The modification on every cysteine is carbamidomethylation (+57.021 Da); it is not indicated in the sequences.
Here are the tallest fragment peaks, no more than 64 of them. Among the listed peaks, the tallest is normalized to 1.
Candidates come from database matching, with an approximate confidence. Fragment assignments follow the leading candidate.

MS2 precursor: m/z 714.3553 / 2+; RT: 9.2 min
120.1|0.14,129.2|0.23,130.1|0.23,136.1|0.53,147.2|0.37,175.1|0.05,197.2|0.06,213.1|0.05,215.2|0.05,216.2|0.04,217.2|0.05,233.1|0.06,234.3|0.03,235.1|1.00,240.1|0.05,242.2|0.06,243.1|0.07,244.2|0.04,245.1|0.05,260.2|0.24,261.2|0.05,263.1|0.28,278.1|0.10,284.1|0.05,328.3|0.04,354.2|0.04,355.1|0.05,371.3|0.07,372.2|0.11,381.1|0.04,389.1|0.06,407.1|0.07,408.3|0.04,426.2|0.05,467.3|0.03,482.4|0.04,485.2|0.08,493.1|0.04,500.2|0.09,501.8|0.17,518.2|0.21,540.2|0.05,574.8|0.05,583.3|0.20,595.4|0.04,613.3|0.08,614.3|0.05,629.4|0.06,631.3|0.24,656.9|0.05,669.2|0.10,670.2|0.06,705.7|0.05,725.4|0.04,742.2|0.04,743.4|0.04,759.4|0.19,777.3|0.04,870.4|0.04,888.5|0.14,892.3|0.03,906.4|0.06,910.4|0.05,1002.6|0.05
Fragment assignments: 120.1 -> imm(F); 129.2 -> y1-H2O; 130.1 -> y1-NH3; 136.1 -> imm(Y); 147.2 -> y1; 235.1 -> a2; 242.2 -> y2-H2O; 243.1 -> y2-NH3; 245.1 -> b2-H2O; 260.2 -> y2; 263.1 -> b2; 372.2 -> y3-NH3; 389.1 -> y3; 426.2 -> b3; 500.2 -> y4-H2O; 501.8 -> y8^2; 518.2 -> y4; 540.2 -> b4; 583.3 -> y9^2; 613.3 -> y5-H2O; 631.3 -> y5; 656.9 -> y10^2; 669.2 -> b5; 759.4 -> y6; 870.4 -> y7-H2O; 888.5 -> y7; 892.3 -> b7-H2O; 910.4 -> b7; 1002.6 -> y8
Best match: DFYNEKLEEIK
Conf.: confident
Modified residues: none | Precursor mass error: -1.4 ppm | Observed mass: 1426.696 Da | Stretches of unproven order: none

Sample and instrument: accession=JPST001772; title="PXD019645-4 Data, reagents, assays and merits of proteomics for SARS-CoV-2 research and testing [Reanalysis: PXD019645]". Enzymatic digestion was performed using trypsin. Note that the instrument was Orbitrap Fusion Lumos. Fragment m/z values are accurate only to about 0.5.